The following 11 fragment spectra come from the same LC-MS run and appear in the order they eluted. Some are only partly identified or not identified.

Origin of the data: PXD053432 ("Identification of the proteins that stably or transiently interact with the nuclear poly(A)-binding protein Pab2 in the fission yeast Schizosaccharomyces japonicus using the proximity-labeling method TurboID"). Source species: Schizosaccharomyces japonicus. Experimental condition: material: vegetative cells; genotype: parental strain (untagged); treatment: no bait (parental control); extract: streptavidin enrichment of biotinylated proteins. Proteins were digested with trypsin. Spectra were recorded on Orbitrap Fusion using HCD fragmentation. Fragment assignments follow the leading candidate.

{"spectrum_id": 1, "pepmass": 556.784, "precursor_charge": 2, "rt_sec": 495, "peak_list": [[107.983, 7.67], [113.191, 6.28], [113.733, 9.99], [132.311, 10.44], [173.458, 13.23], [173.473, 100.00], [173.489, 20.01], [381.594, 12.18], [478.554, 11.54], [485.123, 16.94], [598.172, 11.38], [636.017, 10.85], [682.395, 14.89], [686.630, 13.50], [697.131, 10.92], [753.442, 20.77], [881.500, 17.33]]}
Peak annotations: 682.395 -> y6; 753.442 -> y7; 881.500 -> y8
Possible sequences:
1. C(cam)AQAGQRPPK, strong, 90%
Taxon: Schizosaccharomyces japonicus

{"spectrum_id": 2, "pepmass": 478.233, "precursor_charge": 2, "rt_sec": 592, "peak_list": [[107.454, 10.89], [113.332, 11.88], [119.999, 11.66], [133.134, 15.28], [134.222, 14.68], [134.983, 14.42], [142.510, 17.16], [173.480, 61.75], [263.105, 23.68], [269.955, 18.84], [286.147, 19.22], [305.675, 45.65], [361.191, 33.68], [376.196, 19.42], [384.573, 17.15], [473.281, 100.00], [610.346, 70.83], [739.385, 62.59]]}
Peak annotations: 473.281 -> y4; 610.346 -> y5; 305.675 -> y5++; 739.385 -> y6; 286.147 -> y2-NH3; 361.191 -> y6-H2O++
Possible sequences:
1. SEEHGLQR, moderate, 80%
2. something else, very weak, 20%

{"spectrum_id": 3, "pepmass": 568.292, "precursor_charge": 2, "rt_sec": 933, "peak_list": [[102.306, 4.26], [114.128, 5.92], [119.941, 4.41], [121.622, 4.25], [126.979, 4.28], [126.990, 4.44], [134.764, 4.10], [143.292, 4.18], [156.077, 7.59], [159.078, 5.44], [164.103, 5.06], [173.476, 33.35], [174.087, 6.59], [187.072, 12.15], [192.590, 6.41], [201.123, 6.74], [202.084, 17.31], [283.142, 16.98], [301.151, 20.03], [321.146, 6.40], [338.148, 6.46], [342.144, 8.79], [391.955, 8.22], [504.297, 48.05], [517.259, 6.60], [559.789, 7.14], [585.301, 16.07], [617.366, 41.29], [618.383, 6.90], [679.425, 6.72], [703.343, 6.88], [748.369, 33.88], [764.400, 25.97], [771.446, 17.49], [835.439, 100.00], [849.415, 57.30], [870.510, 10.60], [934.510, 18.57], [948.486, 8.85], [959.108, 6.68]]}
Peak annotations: 617.366 -> y6; 764.400 -> y7; 835.439 -> y8; 934.510 -> y9; 202.084 -> b2; 301.151 -> b3; 771.446 -> y8-CH4SO; 870.510 -> y9-CH4SO; 283.142 -> b3-H2O; 174.087 -> a2; 201.123 -> internal-VT
Possible sequences:
1. NSVAM(ox)AQAVTK, moderate, 80%
2. something else, very weak, 20%
Looks chimeric with: DAVTYTEHAK (2+, m/z 567.77): 187.072 -> b2; 585.301 -> y5; 748.369 -> y6; 849.415 -> y7; 948.486 -> y8

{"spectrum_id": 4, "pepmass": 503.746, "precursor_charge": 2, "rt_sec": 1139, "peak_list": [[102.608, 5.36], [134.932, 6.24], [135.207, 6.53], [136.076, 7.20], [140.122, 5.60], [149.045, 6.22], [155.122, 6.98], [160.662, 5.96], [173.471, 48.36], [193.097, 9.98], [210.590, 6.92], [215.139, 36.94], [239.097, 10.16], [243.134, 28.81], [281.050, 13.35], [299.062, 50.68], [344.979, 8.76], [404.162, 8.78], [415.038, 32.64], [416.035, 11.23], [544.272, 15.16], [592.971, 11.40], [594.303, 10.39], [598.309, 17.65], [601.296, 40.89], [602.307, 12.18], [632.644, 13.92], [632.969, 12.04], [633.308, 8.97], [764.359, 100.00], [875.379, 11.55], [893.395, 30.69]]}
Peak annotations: 544.272 -> y5; 601.296 -> y6; 764.359 -> y7; 893.395 -> y8; 243.134 -> b2; 875.379 -> y8-H2O; 215.139 -> a2; 136.076 -> Y immonium
Possible sequences:
1. IEYGPNDAK, strong, 85%
2. something else, very weak, 15%
Taxon: Schizosaccharomyces japonicus

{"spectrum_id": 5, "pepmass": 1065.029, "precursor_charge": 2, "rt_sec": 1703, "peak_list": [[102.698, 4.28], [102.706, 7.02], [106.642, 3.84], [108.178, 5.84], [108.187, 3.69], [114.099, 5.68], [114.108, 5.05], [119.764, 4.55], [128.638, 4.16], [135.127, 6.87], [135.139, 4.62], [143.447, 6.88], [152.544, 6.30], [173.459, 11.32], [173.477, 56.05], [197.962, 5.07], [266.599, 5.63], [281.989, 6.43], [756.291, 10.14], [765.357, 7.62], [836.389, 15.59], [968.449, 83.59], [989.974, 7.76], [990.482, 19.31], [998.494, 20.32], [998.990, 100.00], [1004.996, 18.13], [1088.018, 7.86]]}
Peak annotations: no ion series assigned
Possible sequences: none found

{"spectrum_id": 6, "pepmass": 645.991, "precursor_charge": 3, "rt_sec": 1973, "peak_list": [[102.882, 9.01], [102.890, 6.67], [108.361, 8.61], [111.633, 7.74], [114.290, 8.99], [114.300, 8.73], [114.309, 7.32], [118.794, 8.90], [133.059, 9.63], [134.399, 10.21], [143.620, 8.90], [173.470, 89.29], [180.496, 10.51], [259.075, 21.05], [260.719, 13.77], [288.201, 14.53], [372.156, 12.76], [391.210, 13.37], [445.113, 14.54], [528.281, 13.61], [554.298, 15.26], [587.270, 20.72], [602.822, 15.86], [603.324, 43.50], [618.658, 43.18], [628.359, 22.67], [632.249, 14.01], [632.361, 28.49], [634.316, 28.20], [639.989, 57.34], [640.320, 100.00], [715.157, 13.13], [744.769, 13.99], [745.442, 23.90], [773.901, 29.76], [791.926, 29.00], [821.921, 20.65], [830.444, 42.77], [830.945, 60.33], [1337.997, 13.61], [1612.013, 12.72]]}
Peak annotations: 632.361 -> y6; 745.442 -> y7; 602.822 -> y11++; 773.901 -> y14++; 830.444 -> y15++; 821.921 -> y15-NH3++; 259.075 -> b2-H2O; 372.156 -> b3-H2O; 639.989 -> prec-H2O+++; 640.320 -> prec-NH3+++; 830.945 -> y15++ isotope
Possible sequences:
1. EM(ox)LDNIHNAHIAALTEK, strong, 90%
Taxon: Schizosaccharomyces japonicus

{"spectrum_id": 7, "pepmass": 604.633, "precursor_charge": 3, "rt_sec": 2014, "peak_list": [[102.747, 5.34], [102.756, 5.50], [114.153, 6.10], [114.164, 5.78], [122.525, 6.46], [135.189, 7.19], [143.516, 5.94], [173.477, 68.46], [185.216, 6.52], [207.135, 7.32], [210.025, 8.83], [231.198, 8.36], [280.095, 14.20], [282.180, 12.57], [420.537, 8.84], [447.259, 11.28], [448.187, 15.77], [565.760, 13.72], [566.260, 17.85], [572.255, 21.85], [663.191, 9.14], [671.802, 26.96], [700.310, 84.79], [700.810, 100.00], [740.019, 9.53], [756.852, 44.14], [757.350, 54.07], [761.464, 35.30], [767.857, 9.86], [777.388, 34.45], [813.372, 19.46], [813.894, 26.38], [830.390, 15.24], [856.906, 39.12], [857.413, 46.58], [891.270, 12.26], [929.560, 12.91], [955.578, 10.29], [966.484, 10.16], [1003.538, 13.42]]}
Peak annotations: 830.390 -> y6; 565.760 -> y8++; 671.802 -> y10++; 700.310 -> y11++; 756.852 -> y12++; 856.906 -> y14++; 282.180 -> b3-H2O; 566.260 -> y8++ isotope; 700.810 -> y11++ isotope; 757.350 -> y12++ isotope; 857.413 -> y14++ isotope
Possible sequences:
1. VSLLGPDHYQEHFNR, strong, 90%
Taxon: Schizosaccharomyces japonicus

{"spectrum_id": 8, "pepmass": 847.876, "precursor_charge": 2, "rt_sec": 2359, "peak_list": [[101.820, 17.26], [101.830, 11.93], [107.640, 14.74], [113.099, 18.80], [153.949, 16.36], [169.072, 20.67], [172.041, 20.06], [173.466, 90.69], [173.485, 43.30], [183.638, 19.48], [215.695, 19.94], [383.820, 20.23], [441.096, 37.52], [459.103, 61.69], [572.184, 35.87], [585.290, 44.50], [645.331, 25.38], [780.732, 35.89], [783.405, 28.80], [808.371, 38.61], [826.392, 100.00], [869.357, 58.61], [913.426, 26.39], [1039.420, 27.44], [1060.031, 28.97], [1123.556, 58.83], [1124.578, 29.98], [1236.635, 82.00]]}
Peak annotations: no ion series assigned
Possible sequences: none found

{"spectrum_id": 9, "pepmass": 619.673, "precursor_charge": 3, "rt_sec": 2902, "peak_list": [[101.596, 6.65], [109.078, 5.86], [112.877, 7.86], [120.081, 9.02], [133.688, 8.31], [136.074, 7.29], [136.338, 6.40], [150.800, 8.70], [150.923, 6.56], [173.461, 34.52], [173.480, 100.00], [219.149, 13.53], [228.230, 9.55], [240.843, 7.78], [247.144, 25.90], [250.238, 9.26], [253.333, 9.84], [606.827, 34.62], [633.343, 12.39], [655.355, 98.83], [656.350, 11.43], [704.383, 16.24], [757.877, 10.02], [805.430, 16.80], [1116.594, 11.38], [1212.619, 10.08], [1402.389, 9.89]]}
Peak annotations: no ion series assigned
Possible sequences: unknown

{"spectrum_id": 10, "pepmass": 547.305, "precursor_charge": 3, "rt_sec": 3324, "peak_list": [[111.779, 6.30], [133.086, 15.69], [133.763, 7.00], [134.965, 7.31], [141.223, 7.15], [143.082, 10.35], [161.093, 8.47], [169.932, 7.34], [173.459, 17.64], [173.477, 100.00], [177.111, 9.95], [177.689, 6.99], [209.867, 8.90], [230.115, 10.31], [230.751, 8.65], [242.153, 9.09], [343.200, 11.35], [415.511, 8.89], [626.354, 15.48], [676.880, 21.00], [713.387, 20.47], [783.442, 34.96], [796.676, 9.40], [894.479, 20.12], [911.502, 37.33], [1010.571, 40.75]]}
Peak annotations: 783.442 -> y7; 911.502 -> y8; 1010.571 -> y9; 676.880 -> y13++; 894.479 -> y8-NH3; 161.093 -> a2; 230.115 -> internal-TAG; 242.153 -> internal-AGL; 343.200 -> internal-TAGL
Possible sequences:
1. STVTAGLVQALSHLDK, strong, 90%
Taxon: Schizosaccharomyces japonicus

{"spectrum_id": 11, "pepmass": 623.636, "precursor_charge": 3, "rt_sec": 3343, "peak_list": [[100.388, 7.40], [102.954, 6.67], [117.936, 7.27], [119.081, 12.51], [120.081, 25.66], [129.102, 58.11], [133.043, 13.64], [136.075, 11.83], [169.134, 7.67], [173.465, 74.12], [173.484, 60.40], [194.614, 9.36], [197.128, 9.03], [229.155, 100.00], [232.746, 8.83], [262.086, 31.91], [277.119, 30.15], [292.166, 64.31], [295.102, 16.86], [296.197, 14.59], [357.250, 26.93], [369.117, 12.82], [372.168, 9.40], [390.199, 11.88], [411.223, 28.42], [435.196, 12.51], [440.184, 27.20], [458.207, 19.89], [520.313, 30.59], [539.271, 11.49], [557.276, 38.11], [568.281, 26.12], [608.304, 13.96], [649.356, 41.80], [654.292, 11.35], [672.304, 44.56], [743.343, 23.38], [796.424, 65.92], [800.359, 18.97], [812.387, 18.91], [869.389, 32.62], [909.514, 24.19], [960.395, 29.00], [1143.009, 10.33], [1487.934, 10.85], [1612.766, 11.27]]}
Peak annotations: no ion series assigned
Possible sequences: unidentified